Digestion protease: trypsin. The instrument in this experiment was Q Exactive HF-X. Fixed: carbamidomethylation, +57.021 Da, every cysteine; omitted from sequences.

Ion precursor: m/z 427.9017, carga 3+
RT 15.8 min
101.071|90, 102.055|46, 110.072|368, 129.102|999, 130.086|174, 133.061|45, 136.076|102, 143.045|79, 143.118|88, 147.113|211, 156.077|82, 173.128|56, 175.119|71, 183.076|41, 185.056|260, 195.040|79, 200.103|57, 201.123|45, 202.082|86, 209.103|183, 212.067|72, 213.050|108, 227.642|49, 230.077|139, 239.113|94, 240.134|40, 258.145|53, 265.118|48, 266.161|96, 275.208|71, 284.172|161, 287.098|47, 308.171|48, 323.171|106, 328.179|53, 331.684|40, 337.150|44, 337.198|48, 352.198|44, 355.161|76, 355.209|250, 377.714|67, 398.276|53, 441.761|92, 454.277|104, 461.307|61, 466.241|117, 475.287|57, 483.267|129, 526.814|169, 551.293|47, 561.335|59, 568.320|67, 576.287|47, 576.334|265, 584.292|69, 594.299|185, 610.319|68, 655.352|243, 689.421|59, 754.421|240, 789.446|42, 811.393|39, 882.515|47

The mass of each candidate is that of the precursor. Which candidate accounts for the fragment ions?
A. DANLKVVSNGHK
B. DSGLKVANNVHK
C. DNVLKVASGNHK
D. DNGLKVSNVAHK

DNGLKVSNVAHK, option D. Compare the matched b and y ions: 2 for A, 2 for B, 4 for C and 15 for D.

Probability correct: 99%
Ions assigned: 129.102 (y1-18); 110.072 (Imm-H); 355.209 (y3); 655.352 (y6); 754.421 (y7); 147.113 (y1); 209.103 (int. AH); 130.086 (y1-17); 526.814 (y10(2+)); 284.172 (y2); 230.077 (b2); 213.050 (b2-17); 454.277 (y4); 266.161 (y2-18); 441.761 (y8(2+)); 202.082 (a2); 212.067 (b2-18); 610.319 (b6-17); 377.714 (y7(2+)); 568.320 (y5); 398.276 (int. GLKV); 328.179 (y6(2+)); 227.642 (y4(2+)); 308.171 (int. VAH); 337.198 (y3-18); 287.098 (b3); 551.293 (y5-17); 882.515 (y8); 811.393 (b8-17)